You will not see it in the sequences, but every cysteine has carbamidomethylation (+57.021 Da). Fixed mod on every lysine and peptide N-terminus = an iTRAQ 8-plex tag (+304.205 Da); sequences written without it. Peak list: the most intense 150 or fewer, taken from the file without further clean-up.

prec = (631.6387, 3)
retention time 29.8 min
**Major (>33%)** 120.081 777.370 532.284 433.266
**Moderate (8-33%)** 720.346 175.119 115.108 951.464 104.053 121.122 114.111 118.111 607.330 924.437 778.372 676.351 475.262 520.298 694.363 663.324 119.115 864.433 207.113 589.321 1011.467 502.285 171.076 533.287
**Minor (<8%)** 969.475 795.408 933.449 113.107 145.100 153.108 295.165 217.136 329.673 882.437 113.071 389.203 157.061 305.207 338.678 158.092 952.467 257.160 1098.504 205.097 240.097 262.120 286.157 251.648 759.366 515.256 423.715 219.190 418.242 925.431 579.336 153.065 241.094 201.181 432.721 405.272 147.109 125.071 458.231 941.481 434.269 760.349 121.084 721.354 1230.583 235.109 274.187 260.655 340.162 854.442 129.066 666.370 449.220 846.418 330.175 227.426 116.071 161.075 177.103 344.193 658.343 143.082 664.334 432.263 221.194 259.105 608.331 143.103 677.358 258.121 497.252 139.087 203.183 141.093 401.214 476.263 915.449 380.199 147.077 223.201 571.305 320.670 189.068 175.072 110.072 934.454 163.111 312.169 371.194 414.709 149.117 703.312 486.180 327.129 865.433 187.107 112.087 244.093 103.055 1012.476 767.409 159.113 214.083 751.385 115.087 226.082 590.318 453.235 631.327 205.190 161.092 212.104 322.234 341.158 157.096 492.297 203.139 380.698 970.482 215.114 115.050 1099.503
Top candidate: QSSSTSSFGGMGGGSVR, confident
Molecular formula: C69[13C]7H125N24[15N]O29S | Precursor error: -3.1 ppm | Intensity explained: 67% | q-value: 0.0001 | From protein: Keratin, type I cytoskeletal 19 (KRT19, A0A452FYB3) | Neutral mass: 1891.894 Da | Order not shown by the fragments: G14-S15
Annotated peaks: imm(M) = 104.053; imm(R-NH3) = 112.087; tag reporter = 113.107; tag reporter = 114.111; internal GG = 115.050; tag reporter = 115.108; tag reporter = 118.111; tag reporter = 119.115; tag reporter = 121.122; internal SS-CO = 147.077; internal SS-H2O = 157.061; y(1)-NH3 = 158.092; internal SV-CO = 159.113; internal GM-CO = 161.075; internal SS = 175.072; y(1) = 175.119; internal FG-CO = 177.103; internal SV = 187.107; internal GM = 189.068; internal FG = 205.097; internal SF-CO = 207.113; internal SF = 235.109; y(2)-NH3 = 257.160; internal GGGS = 259.105; internal FGG = 262.120; y(2) = 274.187; y(3)-NH3 = 344.193; y(4)-NH3 = 401.214; a(1) = 405.272; y(4) = 418.242; b(1) = 433.266; b(1) M+1 = 434.269; y(5)-NH3 = 458.231; y(5) = 475.262; y(5) M+1 = 476.263; b(2)-H2O = 502.285; y(6)-NH3 = 515.256; b(2) = 520.298; y(6) = 532.284; y(6) M+1 = 533.287; a(3) = 579.336; b(3)-H2O = 589.321; b(3) = 607.330; b(3) M+1 = 608.331; y(7) = 663.324; a(4) = 666.370; b(4)-H2O = 676.351; b(4)-H2O M+1 = 677.358; b(4) = 694.363; y(8)-NH3 = 703.312; y(8) = 720.346; y(8) M+1 = 721.354; y(9)-H2O = 759.366; y(9)-NH3 = 760.349; y(9) = 777.370; y(9) M+1 = 778.372; b(5) = 795.408; b(6)-H2O = 864.433; b(6)-H2O M+1 = 865.433; b(6) = 882.437; y(10) = 924.437; a(7) = 941.481; b(7)-H2O = 951.464; b(7)-H2O M+1 = 952.467; b(7) = 969.475; b(7) M+1 = 970.482; y(11) = 1011.467; y(11) M+1 = 1012.476; y(12) = 1098.504; y(12) M+1 = 1099.503; b(10) = 1230.583

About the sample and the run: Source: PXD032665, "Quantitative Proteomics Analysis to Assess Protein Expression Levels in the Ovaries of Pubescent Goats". Sample organism: Capra hircus. Sample conditions: strain: Anhui white goat; material: ovary; itraq mix: prepubertal and pubertal ovaries. Enzymatic digestion was performed using trypsin. The data come from Q Exactive HF.